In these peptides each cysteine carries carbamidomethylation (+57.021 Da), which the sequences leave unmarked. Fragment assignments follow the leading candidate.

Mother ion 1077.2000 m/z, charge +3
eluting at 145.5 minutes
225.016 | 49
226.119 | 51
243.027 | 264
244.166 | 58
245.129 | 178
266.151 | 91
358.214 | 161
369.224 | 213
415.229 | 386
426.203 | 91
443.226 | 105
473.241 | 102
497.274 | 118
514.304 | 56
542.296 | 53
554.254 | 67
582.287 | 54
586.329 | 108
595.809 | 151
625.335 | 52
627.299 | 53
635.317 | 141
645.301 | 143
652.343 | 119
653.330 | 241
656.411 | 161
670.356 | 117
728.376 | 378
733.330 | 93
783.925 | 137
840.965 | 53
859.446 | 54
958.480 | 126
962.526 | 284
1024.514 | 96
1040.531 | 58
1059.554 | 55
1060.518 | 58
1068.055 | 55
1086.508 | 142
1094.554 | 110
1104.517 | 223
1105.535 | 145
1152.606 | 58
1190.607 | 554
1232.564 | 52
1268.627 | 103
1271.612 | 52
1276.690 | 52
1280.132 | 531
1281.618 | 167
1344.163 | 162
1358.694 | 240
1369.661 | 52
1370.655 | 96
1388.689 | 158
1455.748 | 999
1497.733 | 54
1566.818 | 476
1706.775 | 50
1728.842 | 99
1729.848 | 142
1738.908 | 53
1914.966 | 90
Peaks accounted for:
m/z 369.224: y3
m/z 859.446: y7
m/z 1190.607: y10
m/z 595.809: y10++
m/z 1358.694: y12
m/z 1455.748: y13
m/z 728.376: y13++
m/z 1914.966: y17
m/z 1280.132: y24++
m/z 1344.163: y26++
m/z 542.296: b6
m/z 670.356: b8
m/z 1271.612: y24-NH3++
m/z 582.287: b7-NH3
m/z 652.343: b8-H2O
m/z 653.330: b8-NH3
m/z 1024.514: b12-H2O
m/z 226.119: internal QP
m/z 245.129: internal PF
m/z 266.151: internal PPA
Rank 1: VGGTNLGAPGAFGQSPFSQPPAPPHQNTFPPR picked at isotope +1 (90%)
PTMs: none
Molecular formula: C146H214N42O42
Monoisotopic mass: 3227.5901 Da
Protein: Far upstream element-binding protein 3 (FUBP3, Q96I24)
Protein's organism: Homo sapiens

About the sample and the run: Taxonomy: Homo sapiens. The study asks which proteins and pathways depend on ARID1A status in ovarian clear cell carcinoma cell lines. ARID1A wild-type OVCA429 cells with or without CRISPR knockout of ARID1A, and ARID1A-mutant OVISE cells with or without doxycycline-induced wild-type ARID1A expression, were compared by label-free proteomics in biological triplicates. Conditions of this sample: strain: OVISE; material: cultured cells; genotype: ARID1A mutant with tet-inducible wild-type ARID1A; treatment: vehicle (DMSO); time: 96 h; medium: RPMI 1640 with 10% fetal calf serum. Digestion enzyme: trypsin. MS2 fragmentation method: HCD.